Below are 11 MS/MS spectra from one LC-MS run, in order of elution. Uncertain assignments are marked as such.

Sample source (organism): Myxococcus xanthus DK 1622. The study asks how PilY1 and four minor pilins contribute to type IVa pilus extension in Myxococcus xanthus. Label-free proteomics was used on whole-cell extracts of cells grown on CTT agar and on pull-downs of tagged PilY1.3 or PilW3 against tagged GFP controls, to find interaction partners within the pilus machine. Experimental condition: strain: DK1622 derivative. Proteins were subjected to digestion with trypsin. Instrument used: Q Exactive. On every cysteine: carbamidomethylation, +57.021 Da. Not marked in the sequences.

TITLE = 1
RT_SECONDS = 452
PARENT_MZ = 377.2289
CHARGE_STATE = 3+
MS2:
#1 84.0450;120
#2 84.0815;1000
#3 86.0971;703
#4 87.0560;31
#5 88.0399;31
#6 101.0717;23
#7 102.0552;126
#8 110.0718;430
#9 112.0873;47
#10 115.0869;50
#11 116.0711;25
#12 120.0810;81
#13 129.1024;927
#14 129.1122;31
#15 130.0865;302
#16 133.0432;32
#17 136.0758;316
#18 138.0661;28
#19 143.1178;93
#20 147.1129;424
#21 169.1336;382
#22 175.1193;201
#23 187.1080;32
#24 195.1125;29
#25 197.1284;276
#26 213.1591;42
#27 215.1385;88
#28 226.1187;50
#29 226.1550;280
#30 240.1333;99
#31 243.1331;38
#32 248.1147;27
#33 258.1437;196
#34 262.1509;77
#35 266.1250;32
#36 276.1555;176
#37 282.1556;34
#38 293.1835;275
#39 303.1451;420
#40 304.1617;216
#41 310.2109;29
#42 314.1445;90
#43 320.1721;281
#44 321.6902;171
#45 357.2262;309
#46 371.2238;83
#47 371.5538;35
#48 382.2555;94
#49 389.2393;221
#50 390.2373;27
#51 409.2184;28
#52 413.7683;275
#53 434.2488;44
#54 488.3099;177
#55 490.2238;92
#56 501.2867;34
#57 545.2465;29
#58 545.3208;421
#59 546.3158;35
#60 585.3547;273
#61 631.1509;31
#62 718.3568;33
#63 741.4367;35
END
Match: YRPKPVIEK
Estimated confidence: 99%
Modified residues: none | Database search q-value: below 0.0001
Peak assignments: 84.0450: E-H2O immonium; 84.0815: K-NH3 immonium; 86.0971: L/I immonium; 102.0552: E immonium; 112.0873: R-NH3 immonium; 129.1024: y1-H2O; 129.1122: R immonium; 130.0865: y1-NH3; 136.0758: Y immonium; 147.1129: y1; 169.1336: int(PV-CO); 197.1284: int(PV); 213.1591: int(VI); 215.1385: int(IE-CO); 226.1550: int(PK); 243.1331: int(IE); 258.1437: y2-H2O; 276.1555: y2; 293.1835: y5 2+; 303.1451: b2-NH3; 310.2109: int(PVI); 320.1721: b2; 321.6902: b5 2+; 371.2238: b6 2+; 371.5538: parent-NH3 3+; 382.2555: int(RPK); 389.2393: y3; 488.3099: y4; 545.3208: b4; 585.3547: y5; 741.4367: b6

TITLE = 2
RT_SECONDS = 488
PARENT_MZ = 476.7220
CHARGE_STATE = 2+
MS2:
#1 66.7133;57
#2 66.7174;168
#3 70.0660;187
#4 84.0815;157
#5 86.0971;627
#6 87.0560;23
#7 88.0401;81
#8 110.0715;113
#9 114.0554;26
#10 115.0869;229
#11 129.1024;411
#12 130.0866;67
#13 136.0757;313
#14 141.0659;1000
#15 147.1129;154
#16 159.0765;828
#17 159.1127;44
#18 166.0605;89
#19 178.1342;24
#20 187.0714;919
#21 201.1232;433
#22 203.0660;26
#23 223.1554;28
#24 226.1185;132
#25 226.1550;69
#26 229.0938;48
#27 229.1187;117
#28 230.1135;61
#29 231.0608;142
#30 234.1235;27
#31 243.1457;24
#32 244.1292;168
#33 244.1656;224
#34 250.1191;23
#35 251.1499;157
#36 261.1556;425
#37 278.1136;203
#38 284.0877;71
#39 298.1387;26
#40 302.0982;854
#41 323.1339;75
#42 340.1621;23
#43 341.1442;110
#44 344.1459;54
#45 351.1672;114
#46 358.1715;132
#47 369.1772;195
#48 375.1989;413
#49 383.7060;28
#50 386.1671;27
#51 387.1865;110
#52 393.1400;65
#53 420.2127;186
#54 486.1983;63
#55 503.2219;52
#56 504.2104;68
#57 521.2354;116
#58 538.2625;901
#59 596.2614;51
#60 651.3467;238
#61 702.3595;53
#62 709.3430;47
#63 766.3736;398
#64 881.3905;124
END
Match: ADDIYNNK
Estimated confidence: 99%
Modified residues: none | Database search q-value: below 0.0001
Peak assignments: 84.0815: K-NH3 immonium; 86.0971: L/I immonium; 87.0560: N immonium; 88.0401: D immonium; 129.1024: y1-H2O; 130.0866: y1-NH3; 136.0757: Y immonium; 147.1129: y1; 159.0765: a2; 187.0714: b2; 201.1232: int(DI-CO); 203.0660: int(DD-CO); 229.0938: int(NN); 229.1187: int(DI); 231.0608: int(DD); 243.1457: y2-H2O; 244.1292: y2-NH3; 250.1191: int(YN-CO); 261.1556: y2; 278.1136: int(YN); 284.0877: b3-H2O; 302.0982: b3; 344.1459: int(DDI); 358.1715: y3-NH3; 375.1989: y3; 521.2354: y4-NH3; 538.2625: y4; 651.3467: y5; 766.3736: y6

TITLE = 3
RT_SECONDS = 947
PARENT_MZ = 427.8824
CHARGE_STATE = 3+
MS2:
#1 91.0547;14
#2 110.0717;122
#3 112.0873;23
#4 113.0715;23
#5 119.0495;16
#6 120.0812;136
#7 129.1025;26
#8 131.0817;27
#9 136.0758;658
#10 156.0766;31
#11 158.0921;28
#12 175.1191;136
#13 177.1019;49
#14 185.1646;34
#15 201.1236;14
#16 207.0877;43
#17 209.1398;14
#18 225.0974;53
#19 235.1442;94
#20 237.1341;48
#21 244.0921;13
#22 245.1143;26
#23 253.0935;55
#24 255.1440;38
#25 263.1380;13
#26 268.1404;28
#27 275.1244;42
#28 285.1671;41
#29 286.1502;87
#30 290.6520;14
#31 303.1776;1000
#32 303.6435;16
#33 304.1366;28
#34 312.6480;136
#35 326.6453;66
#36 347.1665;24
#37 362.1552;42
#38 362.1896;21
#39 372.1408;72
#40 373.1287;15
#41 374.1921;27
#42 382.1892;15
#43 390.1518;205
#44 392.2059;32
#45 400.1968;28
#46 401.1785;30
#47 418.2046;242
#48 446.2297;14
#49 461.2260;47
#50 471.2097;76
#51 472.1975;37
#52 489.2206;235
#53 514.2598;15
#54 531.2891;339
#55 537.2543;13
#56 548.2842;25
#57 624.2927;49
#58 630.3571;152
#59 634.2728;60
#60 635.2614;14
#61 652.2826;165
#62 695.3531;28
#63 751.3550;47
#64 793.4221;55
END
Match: YGRLM[Oxidation]GGAIDGR
Estimated confidence: 35%
Peak assignments: 112.0873: R-NH3 immonium; 136.0758: Y immonium; 158.0921: y1-NH3; 175.1191: y1; 286.1502: y6-NH3 2+; 347.1665: y3; 514.2598: y5-NH3; 531.2891: y5; 751.3550: b7

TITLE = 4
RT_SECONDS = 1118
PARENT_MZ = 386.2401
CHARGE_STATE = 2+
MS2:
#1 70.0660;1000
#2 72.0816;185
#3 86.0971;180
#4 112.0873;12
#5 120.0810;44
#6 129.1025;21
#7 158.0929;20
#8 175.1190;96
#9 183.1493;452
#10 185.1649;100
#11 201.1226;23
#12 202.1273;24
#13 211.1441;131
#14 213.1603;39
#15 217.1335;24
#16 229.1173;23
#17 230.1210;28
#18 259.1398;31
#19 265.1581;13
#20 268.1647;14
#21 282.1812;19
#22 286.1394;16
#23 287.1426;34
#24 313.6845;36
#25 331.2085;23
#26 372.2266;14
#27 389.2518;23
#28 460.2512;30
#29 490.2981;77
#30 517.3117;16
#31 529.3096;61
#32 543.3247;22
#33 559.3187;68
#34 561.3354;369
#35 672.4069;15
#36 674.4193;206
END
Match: PLATLTR
Estimated confidence: 85%
Modified residues: none
Peak assignments: 70.0660: P immonium; 86.0971: L/I immonium; 112.0873: R-NH3 immonium; 158.0929: y1-NH3; 175.1190: y1; 183.1493: a2; 211.1441: b2; 259.1398: y2-NH3; 282.1812: b3; 372.2266: y3-NH3; 389.2518: y3; 490.2981: y4; 543.3247: y5-H2O; 561.3354: y5; 674.4193: y6

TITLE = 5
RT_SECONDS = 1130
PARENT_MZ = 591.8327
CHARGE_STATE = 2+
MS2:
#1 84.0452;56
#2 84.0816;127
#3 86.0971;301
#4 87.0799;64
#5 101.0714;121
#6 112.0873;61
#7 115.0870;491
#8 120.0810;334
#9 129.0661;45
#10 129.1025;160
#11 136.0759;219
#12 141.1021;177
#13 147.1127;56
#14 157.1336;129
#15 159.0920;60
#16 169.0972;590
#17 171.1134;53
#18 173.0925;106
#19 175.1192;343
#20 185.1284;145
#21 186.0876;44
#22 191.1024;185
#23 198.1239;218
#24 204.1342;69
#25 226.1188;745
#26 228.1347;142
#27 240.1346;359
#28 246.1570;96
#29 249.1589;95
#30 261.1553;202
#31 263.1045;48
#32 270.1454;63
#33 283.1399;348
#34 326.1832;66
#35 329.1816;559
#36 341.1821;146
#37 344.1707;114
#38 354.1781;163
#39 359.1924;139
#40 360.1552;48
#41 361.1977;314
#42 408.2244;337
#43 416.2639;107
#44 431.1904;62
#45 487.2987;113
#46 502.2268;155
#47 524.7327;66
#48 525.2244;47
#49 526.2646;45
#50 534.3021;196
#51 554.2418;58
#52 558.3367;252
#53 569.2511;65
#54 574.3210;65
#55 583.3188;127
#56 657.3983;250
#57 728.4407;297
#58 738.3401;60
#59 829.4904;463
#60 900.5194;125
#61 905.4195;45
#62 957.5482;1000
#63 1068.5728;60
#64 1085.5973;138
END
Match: PQGATAVALQAR
Estimated confidence: 90%
Modified residues: none
Peak assignments: 84.0452: Q-NH3 immonium; 86.0971: L/I immonium; 101.0714: Q immonium; 112.0873: R-NH3 immonium; 129.0661: int(GA); 157.1336: int(AL-CO); 171.1134: int(AV); 173.0925: int(AT); 175.1192: y1; 185.1284: int(AL); 186.0876: int(QG); 198.1239: a2; 226.1188: b2; 246.1570: y2; 283.1399: b3; 326.1832: a4; 354.1781: b4; 487.2987: y4; 526.2646: b6; 534.3021: y11-H2O 2+; 558.3367: y5; 583.3188: parent-NH3 2+; 657.3983: y6; 728.4407: y7; 829.4904: y8; 900.5194: y9; 957.5482: y10; 1068.5728: y11-NH3; 1085.5973: y11

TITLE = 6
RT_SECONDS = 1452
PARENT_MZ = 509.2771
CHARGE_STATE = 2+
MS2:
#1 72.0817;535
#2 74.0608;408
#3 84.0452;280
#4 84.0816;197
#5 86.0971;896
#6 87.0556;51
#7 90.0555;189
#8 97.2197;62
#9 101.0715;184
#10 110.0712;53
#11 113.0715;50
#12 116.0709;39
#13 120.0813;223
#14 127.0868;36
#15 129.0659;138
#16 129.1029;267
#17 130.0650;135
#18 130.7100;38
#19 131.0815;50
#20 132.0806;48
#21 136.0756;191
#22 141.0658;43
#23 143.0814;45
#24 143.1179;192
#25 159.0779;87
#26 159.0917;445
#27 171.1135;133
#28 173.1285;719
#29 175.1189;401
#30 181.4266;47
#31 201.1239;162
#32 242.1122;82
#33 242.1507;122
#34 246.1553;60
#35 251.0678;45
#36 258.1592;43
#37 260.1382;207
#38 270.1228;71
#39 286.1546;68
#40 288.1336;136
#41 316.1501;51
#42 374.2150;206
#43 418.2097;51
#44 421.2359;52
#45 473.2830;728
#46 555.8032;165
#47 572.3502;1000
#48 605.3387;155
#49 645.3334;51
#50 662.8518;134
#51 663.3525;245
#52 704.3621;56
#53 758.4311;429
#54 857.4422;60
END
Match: ASTWVVQAR
Estimated confidence: 99%
Modified residues: none | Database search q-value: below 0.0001
Peak assignments: 72.0817: V immonium; 74.0608: T immonium; 84.0452: Q-NH3 immonium; 101.0715: Q immonium; 131.0815: a2; 141.0658: b2-H2O; 159.0779: b2; 159.0917: W immonium; 175.1189: y1; 242.1122: b3-H2O; 246.1553: y2; 374.2150: y3; 421.2359: y7-H2O 2+; 473.2830: y4; 572.3502: y5; 758.4311: y6

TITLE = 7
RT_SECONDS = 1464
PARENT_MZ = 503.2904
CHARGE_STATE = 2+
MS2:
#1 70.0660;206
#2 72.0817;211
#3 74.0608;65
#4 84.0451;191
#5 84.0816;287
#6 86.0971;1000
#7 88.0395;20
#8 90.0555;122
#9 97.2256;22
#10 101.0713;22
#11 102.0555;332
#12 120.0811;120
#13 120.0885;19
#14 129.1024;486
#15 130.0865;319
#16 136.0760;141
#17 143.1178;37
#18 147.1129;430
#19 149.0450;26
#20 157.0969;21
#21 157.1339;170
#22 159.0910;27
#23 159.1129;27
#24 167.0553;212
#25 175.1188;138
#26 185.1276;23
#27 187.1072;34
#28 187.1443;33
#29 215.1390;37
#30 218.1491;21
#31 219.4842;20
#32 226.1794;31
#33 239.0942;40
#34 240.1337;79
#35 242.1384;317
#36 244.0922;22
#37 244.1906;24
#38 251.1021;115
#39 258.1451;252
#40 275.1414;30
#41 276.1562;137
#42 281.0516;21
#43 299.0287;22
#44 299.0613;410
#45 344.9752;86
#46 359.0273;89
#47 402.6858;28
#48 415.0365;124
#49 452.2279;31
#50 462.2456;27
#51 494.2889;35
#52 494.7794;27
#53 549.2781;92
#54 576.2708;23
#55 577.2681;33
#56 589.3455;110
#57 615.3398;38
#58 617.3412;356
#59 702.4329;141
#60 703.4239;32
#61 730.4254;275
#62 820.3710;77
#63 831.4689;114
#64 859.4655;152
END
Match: REAFLLEK
Estimated confidence: 85%
Modified residues: none | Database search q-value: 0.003
Peak assignments: 84.0451: E-H2O immonium; 84.0816: K-NH3 immonium; 86.0971: L/I immonium; 102.0555: E immonium; 120.0811: F immonium; 129.1024: y1-H2O; 130.0865: y1-NH3; 147.1129: y1; 258.1451: y2-H2O; 276.1562: y2; 494.2889: parent-H2O 2+; 494.7794: parent-NH3 2+; 589.3455: a5; 617.3412: b5; 702.4329: a6; 730.4254: b6; 831.4689: y7-H2O; 859.4655: b7

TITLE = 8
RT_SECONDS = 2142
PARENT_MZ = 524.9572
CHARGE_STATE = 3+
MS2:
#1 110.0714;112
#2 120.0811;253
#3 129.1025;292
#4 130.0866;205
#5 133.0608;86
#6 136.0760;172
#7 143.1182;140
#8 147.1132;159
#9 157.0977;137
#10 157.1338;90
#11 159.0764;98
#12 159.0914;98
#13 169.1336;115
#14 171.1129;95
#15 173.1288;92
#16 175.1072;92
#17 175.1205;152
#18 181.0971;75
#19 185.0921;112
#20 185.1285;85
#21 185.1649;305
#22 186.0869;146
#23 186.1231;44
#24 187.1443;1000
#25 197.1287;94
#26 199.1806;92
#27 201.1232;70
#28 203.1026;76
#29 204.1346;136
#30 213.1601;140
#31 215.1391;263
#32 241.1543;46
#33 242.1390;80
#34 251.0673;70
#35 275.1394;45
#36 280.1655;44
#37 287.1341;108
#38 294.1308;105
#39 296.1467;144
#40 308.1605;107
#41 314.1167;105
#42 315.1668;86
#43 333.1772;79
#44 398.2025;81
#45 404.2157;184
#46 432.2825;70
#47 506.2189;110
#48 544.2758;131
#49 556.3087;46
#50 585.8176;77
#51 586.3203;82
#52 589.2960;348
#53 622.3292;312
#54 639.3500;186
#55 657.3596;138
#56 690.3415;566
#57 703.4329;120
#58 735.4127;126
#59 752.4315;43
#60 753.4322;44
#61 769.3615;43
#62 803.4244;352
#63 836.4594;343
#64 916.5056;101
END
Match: TLGSGQLLITGQAEGK
Estimated confidence: 99%
Modified residues: none | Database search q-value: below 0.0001
Peak assignments: 129.1025: y1-H2O; 130.0866: y1-NH3; 143.1182: int(LG-CO); 147.1132: y1; 159.0764: int(TG); 171.1129: int(LG); 186.0869: int(GQ); 186.1231: y2-H2O; 187.1443: a2; 197.1287: b2-H2O; 204.1346: y2; 215.1391: b2; 287.1341: int(TGQ); 315.1668: y3-H2O; 333.1772: y3; 398.2025: b5-H2O; 404.2157: y4; 544.2758: b6; 589.2960: y6; 639.3500: b7-H2O; 657.3596: b7; 690.3415: y7; 752.4315: b8-H2O; 803.4244: y8; 916.5056: y9

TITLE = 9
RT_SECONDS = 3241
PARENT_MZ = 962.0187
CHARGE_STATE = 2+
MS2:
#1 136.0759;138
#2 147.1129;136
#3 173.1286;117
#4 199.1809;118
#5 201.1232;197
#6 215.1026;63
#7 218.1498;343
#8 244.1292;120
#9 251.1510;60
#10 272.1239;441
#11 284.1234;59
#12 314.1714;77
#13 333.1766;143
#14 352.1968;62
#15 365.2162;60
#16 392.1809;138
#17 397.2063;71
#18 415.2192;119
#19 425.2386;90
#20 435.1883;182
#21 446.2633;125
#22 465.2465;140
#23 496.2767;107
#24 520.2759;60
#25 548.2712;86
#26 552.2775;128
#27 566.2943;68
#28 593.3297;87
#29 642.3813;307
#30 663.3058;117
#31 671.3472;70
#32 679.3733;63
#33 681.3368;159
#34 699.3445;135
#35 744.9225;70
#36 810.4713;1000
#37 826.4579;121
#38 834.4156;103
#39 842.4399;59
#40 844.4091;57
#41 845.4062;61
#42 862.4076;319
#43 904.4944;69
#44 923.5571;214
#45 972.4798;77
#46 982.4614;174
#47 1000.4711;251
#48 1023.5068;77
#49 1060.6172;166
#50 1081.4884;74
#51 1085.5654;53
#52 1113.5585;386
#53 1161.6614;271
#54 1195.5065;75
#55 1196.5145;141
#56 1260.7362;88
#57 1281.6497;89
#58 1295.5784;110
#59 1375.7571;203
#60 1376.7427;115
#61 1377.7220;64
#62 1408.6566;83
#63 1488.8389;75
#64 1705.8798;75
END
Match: DGVYLDVTHIPAPVLDAK
Estimated confidence: 99%
Modified residues: none | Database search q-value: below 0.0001
Peak assignments: 136.0759: Y immonium; 147.1129: y1; 201.1232: y2-NH3; 215.1026: int(DV); 218.1498: y2; 244.1292: a3; 251.1510: int(HI); 272.1239: b3; 333.1766: y3; 352.1968: int(THI); 365.2162: int(PAPV); 392.1809: int(YLD); 425.2386: int(PVLD); 435.1883: b4; 446.2633: y4; 496.2767: int(PVLDA); 520.2759: a5; 548.2712: b5; 593.3297: int(PAPVLD); 642.3813: y6; 663.3058: b6; 679.3733: y13-H2O 2+; 744.9225: y14 2+; 810.4713: y8; 826.4579: y15 2+; 845.4062: b8-H2O; 904.4944: y17 2+; 923.5571: y9; 972.4798: a9; 982.4614: b9-H2O; 1000.4711: b9; 1060.6172: y10; 1085.5654: a10; 1113.5585: b10; 1161.6614: y11; 1260.7362: y12; 1281.6497: b12; 1375.7571: y13; 1488.8389: y14; 1705.8798: b16

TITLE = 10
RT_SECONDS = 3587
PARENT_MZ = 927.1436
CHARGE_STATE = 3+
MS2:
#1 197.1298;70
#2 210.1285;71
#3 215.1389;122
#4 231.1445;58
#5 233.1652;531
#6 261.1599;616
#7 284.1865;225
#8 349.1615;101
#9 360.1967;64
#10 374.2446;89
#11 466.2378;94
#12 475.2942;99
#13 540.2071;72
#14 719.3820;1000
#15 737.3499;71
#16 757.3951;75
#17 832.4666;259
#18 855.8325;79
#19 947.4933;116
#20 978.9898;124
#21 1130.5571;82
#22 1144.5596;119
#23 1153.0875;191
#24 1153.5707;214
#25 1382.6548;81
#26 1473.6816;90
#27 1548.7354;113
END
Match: FLLTPGGHPPTLPFENNDLPGVYAGR
Estimated confidence: 90%
Modified residues: none | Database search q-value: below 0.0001
Peak assignments: 197.1298: int(LT-H2O); 215.1389: int(LT); 233.1652: a2; 261.1599: b2; 349.1615: int(PGGH); 360.1967: y7 2+; 374.2446: b3; 466.2378: y4; 475.2942: b4; 719.3820: y7; 832.4666: y8; 947.4933: y9; 978.9898: y18 2+; 1144.5596: y22-NH3 2+; 1153.0875: y22 2+; 1548.7354: y14

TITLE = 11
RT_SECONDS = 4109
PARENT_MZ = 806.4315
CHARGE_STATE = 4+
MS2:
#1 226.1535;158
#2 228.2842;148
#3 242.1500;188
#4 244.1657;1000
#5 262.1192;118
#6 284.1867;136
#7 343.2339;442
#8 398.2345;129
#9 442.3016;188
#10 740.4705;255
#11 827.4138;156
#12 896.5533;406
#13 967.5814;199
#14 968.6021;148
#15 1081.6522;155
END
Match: ALGFVTSEGQVHLGGAGWGLGFNAGVQAVVVPK
Estimated confidence: 90%
Modified residues: none | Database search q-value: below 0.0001
Peak assignments: 226.1535: y2-H2O; 242.1500: b3; 244.1657: y2; 262.1192: int(FN); 343.2339: y3; 442.3016: y4; 740.4705: y7; 896.5533: y9; 967.5814: y10; 1081.6522: y11